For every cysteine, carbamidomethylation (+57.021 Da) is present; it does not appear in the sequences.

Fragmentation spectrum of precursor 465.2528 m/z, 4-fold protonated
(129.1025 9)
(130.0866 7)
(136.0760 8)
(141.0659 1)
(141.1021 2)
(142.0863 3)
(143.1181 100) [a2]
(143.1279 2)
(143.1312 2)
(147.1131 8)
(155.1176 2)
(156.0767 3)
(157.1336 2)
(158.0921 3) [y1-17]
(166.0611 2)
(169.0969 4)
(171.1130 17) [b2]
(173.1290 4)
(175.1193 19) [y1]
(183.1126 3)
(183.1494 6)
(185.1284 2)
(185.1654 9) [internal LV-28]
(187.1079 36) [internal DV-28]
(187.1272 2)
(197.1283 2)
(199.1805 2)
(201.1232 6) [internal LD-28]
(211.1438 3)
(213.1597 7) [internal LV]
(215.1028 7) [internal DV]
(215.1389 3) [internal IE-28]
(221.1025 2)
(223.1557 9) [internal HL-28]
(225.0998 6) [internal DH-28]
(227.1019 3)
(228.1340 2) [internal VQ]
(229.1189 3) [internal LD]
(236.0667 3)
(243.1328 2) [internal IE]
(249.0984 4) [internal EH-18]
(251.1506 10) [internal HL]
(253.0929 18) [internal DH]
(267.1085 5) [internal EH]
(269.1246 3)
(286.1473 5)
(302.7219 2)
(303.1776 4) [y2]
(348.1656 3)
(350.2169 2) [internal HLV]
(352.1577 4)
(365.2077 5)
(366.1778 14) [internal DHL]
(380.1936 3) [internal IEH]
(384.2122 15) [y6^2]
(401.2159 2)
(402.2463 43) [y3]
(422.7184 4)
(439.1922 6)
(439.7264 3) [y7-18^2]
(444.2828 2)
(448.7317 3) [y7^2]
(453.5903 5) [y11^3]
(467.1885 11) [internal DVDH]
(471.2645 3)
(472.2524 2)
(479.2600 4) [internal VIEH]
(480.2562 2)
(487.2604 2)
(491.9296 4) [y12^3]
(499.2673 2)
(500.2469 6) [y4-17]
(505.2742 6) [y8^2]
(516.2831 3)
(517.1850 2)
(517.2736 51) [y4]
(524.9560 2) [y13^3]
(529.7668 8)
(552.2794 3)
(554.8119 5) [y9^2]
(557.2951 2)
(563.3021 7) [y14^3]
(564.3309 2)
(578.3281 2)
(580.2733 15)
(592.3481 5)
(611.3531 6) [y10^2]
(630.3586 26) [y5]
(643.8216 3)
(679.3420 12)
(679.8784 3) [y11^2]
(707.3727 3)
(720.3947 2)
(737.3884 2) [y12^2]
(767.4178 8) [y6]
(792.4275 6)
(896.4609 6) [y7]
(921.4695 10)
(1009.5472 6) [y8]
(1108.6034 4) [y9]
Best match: GLDVDHLVIEHIN[Deamidated]VQR [very high]
Molecular formula: C81H132N24O26
Calculated monoisotopic mass: 1856.9745 Da
Precursor mass error: +4.1 ppm
Matched intensity: 71%
Bond coverage: 14 of 15
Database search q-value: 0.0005
Protein's organism: Caenorhabditis elegans

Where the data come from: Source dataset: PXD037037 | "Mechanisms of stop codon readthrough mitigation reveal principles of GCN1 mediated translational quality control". The study covers Caenorhabditis elegans and Homo sapiens. Enzyme: trypsin. Recorded with HCD fragmentation (instrument: Q Exactive HF).